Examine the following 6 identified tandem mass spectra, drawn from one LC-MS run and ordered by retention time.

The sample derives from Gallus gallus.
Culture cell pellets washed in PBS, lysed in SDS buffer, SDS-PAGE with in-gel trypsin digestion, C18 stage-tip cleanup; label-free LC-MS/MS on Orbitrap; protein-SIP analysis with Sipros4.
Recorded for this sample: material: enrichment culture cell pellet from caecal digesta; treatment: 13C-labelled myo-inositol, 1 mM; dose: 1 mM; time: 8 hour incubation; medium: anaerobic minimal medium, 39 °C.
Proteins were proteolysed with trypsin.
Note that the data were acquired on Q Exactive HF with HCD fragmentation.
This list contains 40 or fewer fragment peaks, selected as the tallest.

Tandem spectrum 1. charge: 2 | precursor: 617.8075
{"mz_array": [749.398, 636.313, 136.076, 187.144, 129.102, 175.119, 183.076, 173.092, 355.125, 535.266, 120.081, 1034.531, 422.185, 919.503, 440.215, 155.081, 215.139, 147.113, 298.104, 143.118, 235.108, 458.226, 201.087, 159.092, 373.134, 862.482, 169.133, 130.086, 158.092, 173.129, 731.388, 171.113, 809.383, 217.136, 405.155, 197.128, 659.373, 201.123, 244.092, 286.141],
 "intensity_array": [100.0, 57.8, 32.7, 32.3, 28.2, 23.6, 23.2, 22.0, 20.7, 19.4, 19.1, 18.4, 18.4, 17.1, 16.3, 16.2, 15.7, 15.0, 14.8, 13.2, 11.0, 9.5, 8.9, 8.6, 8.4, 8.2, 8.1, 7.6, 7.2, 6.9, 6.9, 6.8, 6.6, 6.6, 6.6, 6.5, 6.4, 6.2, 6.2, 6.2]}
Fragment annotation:
m/z 175.119: y1 +R
m/z 422.185: y3 +SC[Carbamidomethyl]
m/z 535.266: y4 +L
m/z 636.313: y5 +T
m/z 749.398: y6 +L
m/z 862.482: y7 +I
m/z 919.503: y8 +G
m/z 1034.531: y9 +D
m/z 201.087: b2 +EA
m/z 373.134: b4 +DG
m/z 158.092: y1-NH3
m/z 405.155: y3-NH3
m/z 731.388: y6-H2O
m/z 183.076: b2-H2O
m/z 298.104: b3-H2O
m/z 355.125: b4-H2O
m/z 173.092: a2
m/z 143.118: GI-CO internal
m/z 171.113: GI internal
m/z 173.129: LS-CO internal
m/z 187.144: LT-CO internal
m/z 197.128: LT-H2O internal
m/z 201.123: LS internal
m/z 215.139: LT internal
m/z 244.092: ADG internal
m/z 286.141: DGI internal
Candidate peptides:
#1 EADGILTLSC[Carbamidomethyl]R 0.99
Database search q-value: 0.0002; Measured neutral mass: 1233.600 Da

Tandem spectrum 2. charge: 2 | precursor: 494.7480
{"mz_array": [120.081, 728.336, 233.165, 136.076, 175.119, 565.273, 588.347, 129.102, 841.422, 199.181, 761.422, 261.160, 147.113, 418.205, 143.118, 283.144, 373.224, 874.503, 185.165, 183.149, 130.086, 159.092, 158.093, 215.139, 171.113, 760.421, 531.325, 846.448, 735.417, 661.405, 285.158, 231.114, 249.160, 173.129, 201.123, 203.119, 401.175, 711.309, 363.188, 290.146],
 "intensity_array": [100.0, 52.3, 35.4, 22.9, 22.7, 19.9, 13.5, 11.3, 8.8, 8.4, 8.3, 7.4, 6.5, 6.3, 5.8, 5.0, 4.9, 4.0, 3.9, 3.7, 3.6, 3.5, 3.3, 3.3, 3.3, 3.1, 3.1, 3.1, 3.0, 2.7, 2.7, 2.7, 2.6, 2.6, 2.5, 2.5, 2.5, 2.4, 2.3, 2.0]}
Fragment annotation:
m/z 175.119: y1 +R
m/z 290.146: y2 +D
m/z 418.205: y3 +Q
m/z 565.273: y4 +F
m/z 728.336: y5 +Y
m/z 841.422: y6 +L
m/z 261.160: b2 +FL
m/z 158.093: y1-NH3
m/z 401.175: y3-NH3
m/z 711.309: y5-NH3
m/z 233.165: a2
m/z 120.081: imm. F
m/z 136.076: imm. Y
Candidate peptides:
#1 FLYFQDR 0.99
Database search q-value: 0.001; Organism: Gallus gallus; Measured neutral mass: 987.481 Da

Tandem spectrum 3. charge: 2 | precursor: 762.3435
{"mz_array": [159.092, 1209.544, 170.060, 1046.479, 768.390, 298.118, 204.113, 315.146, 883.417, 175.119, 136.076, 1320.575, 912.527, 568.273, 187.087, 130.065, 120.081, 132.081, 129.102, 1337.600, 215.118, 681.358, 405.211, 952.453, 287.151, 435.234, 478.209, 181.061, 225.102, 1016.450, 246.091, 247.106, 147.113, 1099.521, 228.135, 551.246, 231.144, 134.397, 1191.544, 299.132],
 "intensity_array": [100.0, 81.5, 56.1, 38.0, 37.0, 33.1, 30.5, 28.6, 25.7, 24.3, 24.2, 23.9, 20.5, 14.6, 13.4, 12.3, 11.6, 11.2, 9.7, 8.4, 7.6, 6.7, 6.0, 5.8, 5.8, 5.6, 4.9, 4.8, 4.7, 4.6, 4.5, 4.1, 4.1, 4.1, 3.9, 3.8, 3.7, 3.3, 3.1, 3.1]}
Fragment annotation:
m/z 175.119: y1 +R
m/z 405.211: y3 +TE
m/z 568.273: y4 +Y
m/z 681.358: y5 +I
m/z 768.390: y6 +S
m/z 883.417: y7 +D
m/z 1046.479: y8 +Y
m/z 1209.544: y9 +Y
m/z 1337.600: y10 +Q
m/z 315.146: b2 +WQ
m/z 478.209: b3 +Y
m/z 551.246: y4-NH3
m/z 1320.575: y10-NH3
m/z 298.118: b2-NH3
m/z 287.151: a2
m/z 136.076: imm. Y
m/z 159.092: imm. W
Candidate peptides:
#1 WQYYDSIYTER 0.99
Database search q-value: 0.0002; Measured neutral mass: 1522.672 Da

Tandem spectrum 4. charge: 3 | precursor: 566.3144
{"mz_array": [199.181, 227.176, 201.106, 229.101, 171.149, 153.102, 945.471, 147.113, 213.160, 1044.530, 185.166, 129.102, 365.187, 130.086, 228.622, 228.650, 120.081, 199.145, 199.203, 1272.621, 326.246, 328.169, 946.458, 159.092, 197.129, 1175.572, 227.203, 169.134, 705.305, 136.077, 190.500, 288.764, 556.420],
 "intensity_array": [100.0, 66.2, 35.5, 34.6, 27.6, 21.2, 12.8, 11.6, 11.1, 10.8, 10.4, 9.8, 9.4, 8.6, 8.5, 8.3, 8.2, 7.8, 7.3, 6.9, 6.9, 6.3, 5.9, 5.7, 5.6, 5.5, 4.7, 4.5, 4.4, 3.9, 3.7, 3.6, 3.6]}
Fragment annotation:
m/z 147.113: y1 +K
m/z 365.187: y3 +SM
m/z 945.471: y8
m/z 1044.530: y9 +V
m/z 1175.572: y10 +M
m/z 1272.621: y11 +P
m/z 227.176: b2 +LL
m/z 326.246: b3 +V
m/z 129.102: y1-H2O
m/z 130.086: y1-NH3
m/z 199.181: a2
m/z 169.134: VP-CO internal
m/z 171.149: VV-CO internal
m/z 185.166: LV-CO internal
m/z 197.129: VP internal
m/z 199.145: VV internal
m/z 201.106: PM-CO internal
m/z 213.160: LV internal
m/z 229.101: PM internal
m/z 328.169: VPM internal
m/z 159.092: imm. W
Candidate peptides:
#1 LLVVPMVGSHWLSMK 0.99
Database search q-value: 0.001; Organism: Gallus gallus; Measured neutral mass: 1695.921 Da

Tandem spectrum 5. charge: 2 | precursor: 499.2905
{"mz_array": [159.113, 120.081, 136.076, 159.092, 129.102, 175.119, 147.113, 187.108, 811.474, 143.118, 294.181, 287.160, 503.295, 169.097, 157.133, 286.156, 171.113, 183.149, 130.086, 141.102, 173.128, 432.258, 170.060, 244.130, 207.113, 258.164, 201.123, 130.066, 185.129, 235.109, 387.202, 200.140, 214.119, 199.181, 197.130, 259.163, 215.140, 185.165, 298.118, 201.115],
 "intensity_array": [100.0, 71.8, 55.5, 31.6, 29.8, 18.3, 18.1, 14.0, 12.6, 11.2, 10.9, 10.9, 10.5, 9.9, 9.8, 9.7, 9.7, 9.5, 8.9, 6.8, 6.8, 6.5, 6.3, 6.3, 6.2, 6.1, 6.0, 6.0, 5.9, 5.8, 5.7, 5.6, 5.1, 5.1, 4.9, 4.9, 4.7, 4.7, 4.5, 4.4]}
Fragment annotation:
m/z 147.113: y1 +K
m/z 294.181: y2 +F
m/z 811.474: y7
m/z 187.108: b2 +SV
m/z 244.130: b3 +G
m/z 129.102: y1-H2O
m/z 130.086: y1-NH3
m/z 169.097: b2-H2O
m/z 159.113: a2
m/z 143.118: GL-CO internal
m/z 171.113: GL internal
m/z 173.128: SI-CO internal
m/z 201.123: SI internal
m/z 207.113: FS-CO internal
m/z 235.109: FS internal
m/z 120.081: imm. F
Candidate peptides:
#1 SVGLFSIFK 0.95
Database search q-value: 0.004; Organism: Gallus gallus; Measured neutral mass: 996.566 Da

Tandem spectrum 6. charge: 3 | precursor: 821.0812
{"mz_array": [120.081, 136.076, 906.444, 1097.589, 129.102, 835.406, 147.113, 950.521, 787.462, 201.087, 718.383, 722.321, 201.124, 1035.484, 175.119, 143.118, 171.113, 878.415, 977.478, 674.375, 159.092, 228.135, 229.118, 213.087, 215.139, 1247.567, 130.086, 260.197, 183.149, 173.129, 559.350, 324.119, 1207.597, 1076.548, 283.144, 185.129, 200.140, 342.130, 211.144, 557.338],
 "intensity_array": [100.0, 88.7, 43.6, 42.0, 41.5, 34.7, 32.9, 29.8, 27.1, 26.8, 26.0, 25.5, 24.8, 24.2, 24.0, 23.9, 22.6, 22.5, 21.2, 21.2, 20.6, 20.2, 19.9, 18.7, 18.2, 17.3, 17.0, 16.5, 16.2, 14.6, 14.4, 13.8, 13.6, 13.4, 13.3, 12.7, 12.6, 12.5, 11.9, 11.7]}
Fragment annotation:
m/z 147.113: y1 +K
m/z 260.197: y2 +I
m/z 718.383: y6
m/z 878.415: y7 +C[Carbamidomethyl]
m/z 977.478: y8 +V
m/z 1076.548: y9 +V
m/z 1207.597: y10 +M
m/z 171.113: b2 +GL
m/z 129.102: y1-H2O
m/z 130.086: y1-NH3
m/z 143.118: a2
m/z 228.135: GLG internal
Candidate peptides:
#1 GLVC[Carbamidomethyl]GLGAGVAEAVMVVC[Carbamidomethyl]PMETIK 0.90
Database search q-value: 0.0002; Organism: Gallus gallus; Measured neutral mass: 2460.222 Da